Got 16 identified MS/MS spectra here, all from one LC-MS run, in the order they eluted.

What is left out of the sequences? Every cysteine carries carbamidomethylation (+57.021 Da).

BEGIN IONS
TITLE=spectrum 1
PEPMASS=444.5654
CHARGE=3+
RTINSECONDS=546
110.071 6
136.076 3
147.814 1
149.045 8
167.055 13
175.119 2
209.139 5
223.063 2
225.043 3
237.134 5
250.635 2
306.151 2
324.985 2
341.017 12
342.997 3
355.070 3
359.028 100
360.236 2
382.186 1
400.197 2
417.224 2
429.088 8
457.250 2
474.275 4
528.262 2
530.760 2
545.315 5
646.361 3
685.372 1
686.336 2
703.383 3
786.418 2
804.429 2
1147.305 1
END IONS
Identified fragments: 175.119 y1 +R, 360.236 y3 +GK, 474.275 y4 +N, 545.315 y5 +A, 646.361 y6 +T, 703.383 y7 +G, 804.429 y8 +T, 237.134 b2 +HV, 400.197 b3 +Y, 528.262 b4 +Q, 457.250 y4-NH3, 685.372 y7-H2O, 786.418 y8-H2O, 382.186 b3-H2O, 306.151 b5-H2O++, 209.139 a2, 110.071 immonium H, 136.076 immonium Y
Possible peptides:
* HVYQTGTANGKR, probability 0.99

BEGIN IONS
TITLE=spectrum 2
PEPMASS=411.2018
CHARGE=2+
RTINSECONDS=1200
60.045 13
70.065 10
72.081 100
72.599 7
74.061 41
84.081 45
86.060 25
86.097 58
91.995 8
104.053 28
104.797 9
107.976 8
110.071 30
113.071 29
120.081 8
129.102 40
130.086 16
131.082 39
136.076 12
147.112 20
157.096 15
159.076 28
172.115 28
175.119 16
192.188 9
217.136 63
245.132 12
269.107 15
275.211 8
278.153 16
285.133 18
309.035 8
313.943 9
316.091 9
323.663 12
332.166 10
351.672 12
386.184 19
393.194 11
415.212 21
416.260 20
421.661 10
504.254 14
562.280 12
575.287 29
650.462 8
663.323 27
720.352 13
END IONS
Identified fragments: 147.112 y1 +K, 278.153 y2 +M, 415.212 y3 +H, 562.280 y4 +F, 663.323 y5 +T, 332.166 y5++, 159.076 b2 +GT, 129.102 y1-H2O, 130.086 y1-NH3, 131.082 a2, 386.184 int. TFH, 74.061 immonium T, 84.081 immonium K-NH3, 104.053 immonium M, 110.071 immonium H, 120.081 immonium F
Possible peptides:
* GTTFHMK, probability 0.99

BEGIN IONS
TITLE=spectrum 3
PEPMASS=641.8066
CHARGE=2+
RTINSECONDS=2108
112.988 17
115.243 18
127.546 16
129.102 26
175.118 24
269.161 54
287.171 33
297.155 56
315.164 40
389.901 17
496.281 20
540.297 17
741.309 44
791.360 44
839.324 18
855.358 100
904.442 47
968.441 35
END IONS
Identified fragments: 175.118 y1 +R, 741.309 y7, 855.358 y8 +N, 968.441 y9 +I, 315.164 b4, 791.360 y8-CH4SO, 904.442 y9-CH4SO, 297.155 b4-H2O, 287.171 a4
Possible peptides:
* GGSIINTSSM[Oxidation]SGR, probability 0.90

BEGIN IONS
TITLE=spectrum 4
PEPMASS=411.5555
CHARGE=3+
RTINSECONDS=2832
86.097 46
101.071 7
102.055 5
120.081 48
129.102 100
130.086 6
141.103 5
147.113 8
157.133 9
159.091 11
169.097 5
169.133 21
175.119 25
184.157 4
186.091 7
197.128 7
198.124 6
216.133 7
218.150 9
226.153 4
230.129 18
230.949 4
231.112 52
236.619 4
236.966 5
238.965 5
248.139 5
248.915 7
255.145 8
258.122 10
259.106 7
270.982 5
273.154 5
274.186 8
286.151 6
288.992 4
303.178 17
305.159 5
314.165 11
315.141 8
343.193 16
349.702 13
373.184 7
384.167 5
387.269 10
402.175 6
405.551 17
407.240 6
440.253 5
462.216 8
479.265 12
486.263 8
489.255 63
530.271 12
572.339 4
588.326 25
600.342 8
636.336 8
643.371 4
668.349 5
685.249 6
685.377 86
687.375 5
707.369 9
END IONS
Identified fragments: 175.119 y1 +R, 303.178 y2 +Q, 489.255 y3 +W, 588.326 y4 +V, 685.377 y5 +P, 343.193 y5++, 407.240 y6++ +K, 479.265 y8++ +GS, 286.151 y2-NH3, 236.619 y3-NH3++, 668.349 y5-NH3, 258.122 b2-H2O, 259.106 b2-NH3, 315.141 b3-H2O, 402.175 b4-H2O, 530.271 b5-H2O, 314.165 b6-H2O++, 101.071 a1, 248.139 a2, 305.159 a3, 405.551 precursor-H2O+++, 169.133 int. PV-CO, 197.128 int. PV, 198.124 int. SK-H2O, 216.133 int. SK, 226.153 int. KP, 255.145 int. GSK-H2O, 273.154 int. GSK, 120.081 immonium F, 159.091 immonium W
Possible peptides:
* QFGSKPVWQR, probability 0.99

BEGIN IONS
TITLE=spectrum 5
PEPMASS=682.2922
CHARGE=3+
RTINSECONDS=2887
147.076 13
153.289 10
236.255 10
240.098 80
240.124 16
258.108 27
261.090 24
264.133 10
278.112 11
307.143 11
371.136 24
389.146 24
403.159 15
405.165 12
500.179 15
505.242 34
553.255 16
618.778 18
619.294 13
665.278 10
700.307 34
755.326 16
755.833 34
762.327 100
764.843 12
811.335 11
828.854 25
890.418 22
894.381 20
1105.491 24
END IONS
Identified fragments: 307.143 y2 +CK, 505.242 y4 +PT, 665.278 y5 +C, 762.327 y6 +P, 890.418 y7 +K, 1105.491 y9 +SQ, 553.255 y9++, 618.778 y10++ +M, 700.307 y11++ +Y, 828.854 y13++ +EQ, 894.381 y14++ +M, 258.108 b2 +EQ, 389.146 b3 +M, 755.326 y12-H2O++, 755.833 y12-NH3++, 240.098 b2-H2O, 371.136 b3-H2O, 500.179 b4-H2O, 261.090 int. ME
Possible peptides:
* EQMEQYMSQKPCPTCK, probability 0.99

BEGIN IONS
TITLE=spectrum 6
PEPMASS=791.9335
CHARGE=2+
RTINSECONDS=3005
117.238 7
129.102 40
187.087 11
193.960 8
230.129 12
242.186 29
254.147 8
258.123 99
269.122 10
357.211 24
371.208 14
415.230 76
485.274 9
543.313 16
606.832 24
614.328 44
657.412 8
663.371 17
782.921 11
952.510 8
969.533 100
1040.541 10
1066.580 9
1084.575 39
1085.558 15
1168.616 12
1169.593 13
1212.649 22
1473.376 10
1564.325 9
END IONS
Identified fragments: 415.230 y4, 969.533 y9, 485.274 y9++, 1084.575 y10 +D, 1212.649 y11 +K, 606.832 y11++, 663.371 y12++ +L, 258.123 b2 +AW, 371.208 b3 +L, 614.328 b5 +KD, 1040.541 b9, 1168.616 b10 +K, 129.102 y1-H2O, 952.510 y9-NH3, 230.129 a2, 782.921 precursor-H2O++, 242.186 int. LK, 269.122 int. PGN, 357.211 int. LKD
Possible peptides:
* AWLKDPESIKPGNK, probability 0.90

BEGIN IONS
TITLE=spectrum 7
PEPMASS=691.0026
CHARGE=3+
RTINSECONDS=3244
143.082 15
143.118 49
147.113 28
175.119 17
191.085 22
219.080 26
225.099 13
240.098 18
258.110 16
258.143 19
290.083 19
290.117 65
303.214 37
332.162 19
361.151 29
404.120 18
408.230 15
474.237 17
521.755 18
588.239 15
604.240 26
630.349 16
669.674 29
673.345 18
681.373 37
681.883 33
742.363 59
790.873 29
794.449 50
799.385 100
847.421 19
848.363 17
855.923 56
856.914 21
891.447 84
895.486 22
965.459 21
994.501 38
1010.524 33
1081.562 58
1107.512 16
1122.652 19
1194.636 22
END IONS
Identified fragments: 147.113 y1 +K, 303.214 y2 +R, 794.449 y6, 1010.524 y8 +TD, 1081.562 y9 +A, 1194.636 y10 +I, 742.363 y12++ +CE, 799.385 y13++ +N, 855.923 y14++ +L, 891.447 y15++ +A, 143.082 b2 +AA, 290.117 b3 +M[Oxidation], 361.151 b4 +A, 474.237 b5 +L, 790.873 y13-NH3++, 847.421 y14-NH3++, 669.674 precursor-CH4SO+++, 191.085 int. AM[Oxidation]-CO, 219.080 int. AM[Oxidation], 332.162 int. M[Oxidation]AL, 404.120 int. NCE
Possible peptides:
* AAM[Oxidation]ALNCEIATDTKFDRK, probability 0.99

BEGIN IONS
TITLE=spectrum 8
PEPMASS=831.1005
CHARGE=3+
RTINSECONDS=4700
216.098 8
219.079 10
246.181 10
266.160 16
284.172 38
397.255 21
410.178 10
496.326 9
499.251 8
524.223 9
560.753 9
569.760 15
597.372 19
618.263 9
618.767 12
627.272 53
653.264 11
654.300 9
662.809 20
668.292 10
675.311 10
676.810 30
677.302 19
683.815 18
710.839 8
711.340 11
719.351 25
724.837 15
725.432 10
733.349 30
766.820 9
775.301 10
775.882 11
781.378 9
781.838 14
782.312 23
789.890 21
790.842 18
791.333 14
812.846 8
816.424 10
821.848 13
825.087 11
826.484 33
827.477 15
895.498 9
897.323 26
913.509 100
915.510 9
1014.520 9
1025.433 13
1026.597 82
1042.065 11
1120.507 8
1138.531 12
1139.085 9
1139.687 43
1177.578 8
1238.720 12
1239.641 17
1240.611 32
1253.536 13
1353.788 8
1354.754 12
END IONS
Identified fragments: 284.172 y2 +HK, 397.255 y3 +I, 496.326 y4 +V, 597.372 y5 +T, 725.432 y6 +Q, 826.484 y7 +T, 913.509 y8 +S, 1026.597 y9 +L, 1139.687 y10 +L, 1353.788 y12 +DV, 216.098 b2 +NT, 410.178 b4 +GH, 524.223 b5 +N, 653.264 b6 +E, 782.312 b7 +E, 897.323 b8 +D, 1025.433 b9 +K, 1138.531 b10 +L, 569.760 b10++, 1253.536 b11 +D, 627.272 b11++, 676.810 b12++ +V, 733.349 b13++ +L, 789.890 b14++ +L, 266.160 y2-H2O, 895.498 y8-H2O, 1120.507 b10-H2O, 560.753 b10-H2O++, 618.263 b11-H2O++, 618.767 b11-NH3++, 668.292 b12-NH3++, 724.837 b13-NH3++, 781.378 b14-NH3++, 825.087 precursor-H2O+++
Possible peptides:
* NTGHNEEDKLDVLLSTQTVIHK, probability 0.99

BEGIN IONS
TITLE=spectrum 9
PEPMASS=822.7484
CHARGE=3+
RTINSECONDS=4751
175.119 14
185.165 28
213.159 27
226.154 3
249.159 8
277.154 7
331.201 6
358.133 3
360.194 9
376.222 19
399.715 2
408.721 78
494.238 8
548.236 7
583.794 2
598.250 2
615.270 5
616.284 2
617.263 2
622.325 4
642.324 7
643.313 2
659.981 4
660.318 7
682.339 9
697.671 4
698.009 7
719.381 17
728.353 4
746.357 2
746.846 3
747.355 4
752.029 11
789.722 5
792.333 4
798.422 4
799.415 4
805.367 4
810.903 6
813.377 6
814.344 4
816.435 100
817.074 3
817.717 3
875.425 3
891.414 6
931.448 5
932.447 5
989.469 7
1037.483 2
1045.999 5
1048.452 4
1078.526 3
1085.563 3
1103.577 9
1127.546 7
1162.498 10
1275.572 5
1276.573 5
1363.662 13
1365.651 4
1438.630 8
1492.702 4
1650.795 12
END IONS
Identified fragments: 175.119 y1 +R, 494.238 y4 +GFD, 622.325 y5 +K, 719.381 y6 +P, 360.194 y6++, 816.435 y7 +P, 408.721 y7++, 1078.526 y9 +FD, 1363.662 y12 +PTS, 682.339 y12++, 1492.702 y13 +E, 746.846 y13++, 810.903 y14++ +K, 875.425 y15++ +E, 932.447 y16++ +N, 989.469 y17++ +N, 1045.999 y18++ +L, 697.671 y18+++, 1127.546 y19++ +Y, 752.029 y19+++, 789.722 y20+++ +L, 213.159 b2 +VL, 376.222 b3 +Y, 1103.577 b9, 1650.795 b14, 798.422 y7-H2O, 799.415 y7-NH3, 399.715 y7-H2O++, 1037.483 y18-NH3++, 1085.563 b9-H2O, 185.165 a2, 817.074 precursor-NH3+++, 226.154 int. PK, 249.159 int. LY-CO, 277.154 int. LY, 358.133 int. NNE, 548.236 int. PTSFD, 642.324 int. PPKGFD, 698.009 y18+++ isotope
Possible peptides:
* VLYLNNEKEPTSFDPPKGFDR, probability 0.99

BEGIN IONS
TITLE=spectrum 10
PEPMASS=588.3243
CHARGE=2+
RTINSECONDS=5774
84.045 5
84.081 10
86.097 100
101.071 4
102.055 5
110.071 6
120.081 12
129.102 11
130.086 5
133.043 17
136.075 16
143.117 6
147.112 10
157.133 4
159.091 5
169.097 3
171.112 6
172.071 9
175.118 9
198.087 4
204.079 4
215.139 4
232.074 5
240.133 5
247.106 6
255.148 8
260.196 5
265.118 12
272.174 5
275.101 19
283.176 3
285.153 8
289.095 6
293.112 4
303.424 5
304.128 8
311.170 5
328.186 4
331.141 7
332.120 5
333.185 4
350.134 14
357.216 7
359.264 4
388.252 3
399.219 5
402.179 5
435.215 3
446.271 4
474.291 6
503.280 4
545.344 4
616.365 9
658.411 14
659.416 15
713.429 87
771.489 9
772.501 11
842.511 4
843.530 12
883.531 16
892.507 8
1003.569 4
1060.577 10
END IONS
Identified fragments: 175.118 y1 +R, 333.185 y3 +GT, 446.271 y4 +L, 545.344 y5 +V, 713.429 y7 +PA, 357.216 y7++, 883.531 y9 +GL, 293.112 b2 +EY, 350.134 b3 +G, 275.101 b2-H2O, 332.120 b3-H2O, 102.055 a1, 265.118 a2, 169.097 int. PA, 84.045 immonium E-H2O, 86.097 immonium L/I, 136.075 immonium Y
Possible peptides:
* EYGLPAVLGTR, probability 0.99
Likely co-fragmented peptide: IGCAIAIDVLK/2 at m/z 586.84, with 147.112 y1, 171.112 b2, 260.196 y2, 331.141 b3, 359.264 y3, 402.179 b4, 474.291 y4, 658.411 y6

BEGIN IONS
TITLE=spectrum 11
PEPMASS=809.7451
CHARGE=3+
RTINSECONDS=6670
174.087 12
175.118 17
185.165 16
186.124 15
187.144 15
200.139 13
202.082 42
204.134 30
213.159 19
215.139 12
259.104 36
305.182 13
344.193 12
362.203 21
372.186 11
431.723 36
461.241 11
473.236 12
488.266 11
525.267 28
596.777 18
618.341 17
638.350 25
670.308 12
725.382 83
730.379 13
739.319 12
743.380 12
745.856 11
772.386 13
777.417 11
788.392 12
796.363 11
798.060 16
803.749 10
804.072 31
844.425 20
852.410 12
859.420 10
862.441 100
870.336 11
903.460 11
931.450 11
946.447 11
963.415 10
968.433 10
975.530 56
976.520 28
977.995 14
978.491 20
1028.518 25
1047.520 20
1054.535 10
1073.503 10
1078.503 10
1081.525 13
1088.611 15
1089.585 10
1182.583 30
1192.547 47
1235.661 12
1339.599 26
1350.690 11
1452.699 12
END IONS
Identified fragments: 204.134 y2 +GK, 305.182 y3 +T, 362.203 y4 +G, 525.267 y5 +Y, 638.350 y6 +L, 725.382 y7 +S, 862.441 y8 +H, 431.723 y8++, 975.530 y9 +I, 488.266 y9++, 1088.611 y10 +L, 618.341 y11++ +F, 1350.690 y12 +D, 977.995 y17++, 1028.518 y18++ +T, 202.082 b2 +NS, 259.104 b3 +G, 372.186 b4 +L, 473.236 b5 +T, 730.379 b7 +KE, 859.420 b8 +E, 1192.547 b11 +AFD, 596.777 b11++, 670.308 b12++ +F, 1452.699 b13 +L, 186.124 y2-H2O, 344.193 y4-H2O, 844.425 y8-H2O, 174.087 a2, 803.749 precursor-H2O+++, 804.072 precursor-NH3+++, 187.144 int. LT-CO, 215.139 int. LT, 978.491 y17++ isotope
Possible peptides:
* NSGLTKEEAFDFLIHSLYGTGK, probability 0.99

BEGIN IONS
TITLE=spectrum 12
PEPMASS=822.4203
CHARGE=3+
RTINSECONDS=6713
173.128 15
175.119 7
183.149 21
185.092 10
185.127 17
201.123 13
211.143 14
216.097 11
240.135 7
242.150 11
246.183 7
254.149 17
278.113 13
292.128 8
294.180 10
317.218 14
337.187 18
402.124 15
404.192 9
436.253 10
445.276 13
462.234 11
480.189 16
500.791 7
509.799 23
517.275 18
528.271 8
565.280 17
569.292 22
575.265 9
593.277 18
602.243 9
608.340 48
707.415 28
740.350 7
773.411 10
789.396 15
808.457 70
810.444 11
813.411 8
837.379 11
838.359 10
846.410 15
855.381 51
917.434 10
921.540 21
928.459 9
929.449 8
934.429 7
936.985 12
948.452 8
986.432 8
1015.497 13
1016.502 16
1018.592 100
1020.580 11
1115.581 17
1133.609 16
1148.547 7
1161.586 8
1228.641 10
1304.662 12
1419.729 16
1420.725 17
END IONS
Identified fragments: 246.183 y2 +VK, 317.218 y3 +A, 445.276 y4 +Q, 608.340 y5 +Y, 707.415 y6 +V, 808.457 y7 +T, 921.540 y8 +L, 1018.592 y9 +P, 509.799 y9++, 1133.609 y10 +D, 936.985 y18++, 185.127 b2 +AI, 242.150 b3 +G, 462.234 b5 +YG, 593.277 b6 +M, 846.410 b9 +PGV, 500.791 y9-H2O++, 575.265 b6-H2O, 929.449 b10-H2O, 565.280 a6, 173.128 int. VT-CO, 183.149 int. PL-CO, 201.123 int. VT, 211.143 int. PL, 254.149 int. PGV, 278.113 int. GYG, 292.128 int. YQ, 402.124 int. DGND, 569.292 int. PGVTVD
Possible peptides:
* AIGYGMPGVTVDGNDPLTVYQAVK, probability 0.99

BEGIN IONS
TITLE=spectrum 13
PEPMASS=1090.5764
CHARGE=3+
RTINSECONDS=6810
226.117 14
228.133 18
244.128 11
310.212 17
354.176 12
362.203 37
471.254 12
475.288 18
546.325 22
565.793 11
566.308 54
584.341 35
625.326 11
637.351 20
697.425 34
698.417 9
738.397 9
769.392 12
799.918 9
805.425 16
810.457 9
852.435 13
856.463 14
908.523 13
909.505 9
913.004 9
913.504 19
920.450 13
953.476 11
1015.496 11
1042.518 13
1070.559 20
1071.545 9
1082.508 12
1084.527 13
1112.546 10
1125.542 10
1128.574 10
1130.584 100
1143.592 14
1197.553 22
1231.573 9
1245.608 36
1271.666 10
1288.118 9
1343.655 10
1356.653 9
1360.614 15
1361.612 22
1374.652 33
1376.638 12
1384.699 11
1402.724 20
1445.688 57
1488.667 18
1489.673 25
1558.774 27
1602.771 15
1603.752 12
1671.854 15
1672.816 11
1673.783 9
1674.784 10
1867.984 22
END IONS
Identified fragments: 362.203 y4, 475.288 y5 +I, 546.325 y6 +A, 805.425 y8 +CV, 920.450 y9 +D, 1130.584 y11 +PL, 565.793 y11++, 1245.608 y12 +D, 1374.652 y13 +E, 1445.688 y14 +A, 1558.774 y15 +I, 1671.854 y16 +L, 1867.984 y18 +PV, 228.133 b2 +NL, 471.254 b4 +DK, 584.341 b5 +I, 697.425 b6 +I, 913.504 b8 +SE, 1143.592 b10 +ET, 1271.666 b11 +K, 1402.724 b12 +M, 799.918 b14++ +PV, 856.463 b15++ +L, 913.004 b16++ +I, 1070.559 b19++ +AED, 1356.653 y13-H2O, 1384.699 b12-H2O, 244.128 int. DK, 310.212 int. PVL
Possible peptides:
* NLDKIISEETKMPVLIAEDPLDCVAIGTGK, probability 0.99

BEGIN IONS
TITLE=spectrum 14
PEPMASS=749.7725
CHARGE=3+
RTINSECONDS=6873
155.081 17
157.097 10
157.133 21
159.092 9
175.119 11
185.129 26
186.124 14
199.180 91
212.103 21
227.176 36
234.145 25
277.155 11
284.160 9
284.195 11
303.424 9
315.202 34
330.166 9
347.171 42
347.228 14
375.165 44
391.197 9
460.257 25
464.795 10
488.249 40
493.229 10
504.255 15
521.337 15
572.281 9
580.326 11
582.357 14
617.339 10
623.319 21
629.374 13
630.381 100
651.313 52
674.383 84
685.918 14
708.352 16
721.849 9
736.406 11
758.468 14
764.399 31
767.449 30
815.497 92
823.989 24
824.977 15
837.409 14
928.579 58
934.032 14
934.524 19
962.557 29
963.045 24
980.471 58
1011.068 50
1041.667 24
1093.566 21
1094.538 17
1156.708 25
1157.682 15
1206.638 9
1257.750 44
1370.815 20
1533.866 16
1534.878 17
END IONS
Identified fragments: 234.145 y2 +SK, 347.228 y3 +L, 630.381 y6 +PSV, 758.468 y7 +K, 815.497 y8 +G, 928.579 y9 +L, 464.795 y9++, 1041.667 y10 +I, 521.337 y10++, 1257.750 y12 +TD, 629.374 y12++, 1370.815 y13 +L, 685.918 y13++, 767.449 y14++ +Y, 823.989 y15++ +L, 934.032 y17++ +GY, 1011.068 y19++ +PG, 674.383 y19+++, 227.176 b2 +IL, 1206.638 b11, 199.180 a2, 155.081 int. PG, 186.124 int. GK, 212.103 int. PGG, 277.155 int. YL, 284.160 int. PSV, 284.195 int. ILG, 330.166 int. LTD, 375.165 int. PGGY, 391.197 int. GGYL, 488.249 int. PGGYL, 493.229 int. YLTD, 651.313 int. PGGYLY
Possible peptides:
* ILPGGYLYLTDILGKPSVLSK, probability 0.99

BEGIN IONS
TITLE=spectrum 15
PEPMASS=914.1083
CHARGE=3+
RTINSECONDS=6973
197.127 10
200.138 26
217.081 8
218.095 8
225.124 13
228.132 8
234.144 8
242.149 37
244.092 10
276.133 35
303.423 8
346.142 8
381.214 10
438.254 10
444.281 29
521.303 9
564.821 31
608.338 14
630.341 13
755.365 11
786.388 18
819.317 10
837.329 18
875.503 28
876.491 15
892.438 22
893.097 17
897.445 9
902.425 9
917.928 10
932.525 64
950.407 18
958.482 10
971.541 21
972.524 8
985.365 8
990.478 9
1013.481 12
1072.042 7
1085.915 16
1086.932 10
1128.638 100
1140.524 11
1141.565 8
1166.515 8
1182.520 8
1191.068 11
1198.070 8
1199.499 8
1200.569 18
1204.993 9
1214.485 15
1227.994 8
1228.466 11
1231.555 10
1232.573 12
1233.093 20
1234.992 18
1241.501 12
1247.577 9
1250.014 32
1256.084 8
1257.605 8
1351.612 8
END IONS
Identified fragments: 234.144 y2 +SK, 381.214 y3 +F, 608.338 y5 +NL, 875.503 y8 +PAV, 438.254 y8++, 932.525 y9 +G, 1128.638 y11 +PV, 564.821 y11++, 217.081 b2 +SE, 837.329 b7, 950.407 b8 +I, 819.317 b7-H2O, 346.142 int. MVD
Possible peptides:
* SENEYDVIMVDSTEPVGPAVNLFSK, probability 0.90

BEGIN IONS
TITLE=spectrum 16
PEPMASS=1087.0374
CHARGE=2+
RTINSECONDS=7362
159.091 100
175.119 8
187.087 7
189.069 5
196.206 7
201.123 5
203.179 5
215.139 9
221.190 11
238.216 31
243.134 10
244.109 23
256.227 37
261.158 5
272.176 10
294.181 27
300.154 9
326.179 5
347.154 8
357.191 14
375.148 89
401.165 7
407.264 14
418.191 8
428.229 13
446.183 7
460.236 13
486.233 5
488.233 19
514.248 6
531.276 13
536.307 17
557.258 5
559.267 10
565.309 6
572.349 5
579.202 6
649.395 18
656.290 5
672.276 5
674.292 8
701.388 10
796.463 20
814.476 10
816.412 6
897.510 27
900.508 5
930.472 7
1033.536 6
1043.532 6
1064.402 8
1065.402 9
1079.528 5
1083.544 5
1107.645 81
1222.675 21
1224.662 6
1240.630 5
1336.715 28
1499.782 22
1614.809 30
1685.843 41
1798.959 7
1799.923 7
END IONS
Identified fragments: 294.181 y2 +FK, 407.264 y3 +L, 536.307 y4 +E, 649.395 y5 +L, 796.463 y6 +F, 897.510 y7 +T, 1107.645 y9 +PI, 1222.675 y10 +D, 1336.715 y11 +N, 1499.782 y12 +Y, 1614.809 y13 +D, 1685.843 y14 +A, 189.069 b2 +MG, 375.148 b3 +W, 488.233 b4 +L, 559.267 b5 +A, 674.292 b6 +D, 656.290 b6-H2O, 347.154 a3, 460.236 a4, 531.276 a5, 215.139 int. IT, 243.134 int. LE, 244.109 int. GW, 261.158 int. FL, 300.154 int. LAD, 357.191 int. GWL, 428.229 int. GWLA, 486.233 int. WLAD, 701.388 int. PITFLE, 159.091 immonium W
Possible peptides:
* MGWLADYNDPITFLELFK, probability 0.99

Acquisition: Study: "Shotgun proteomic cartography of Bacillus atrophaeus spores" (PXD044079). In terms of species, the sample is from Bacillus atrophaeus ATCC 9372. Digestion protease: trypsin. Note that the instrument was Q Exactive HF.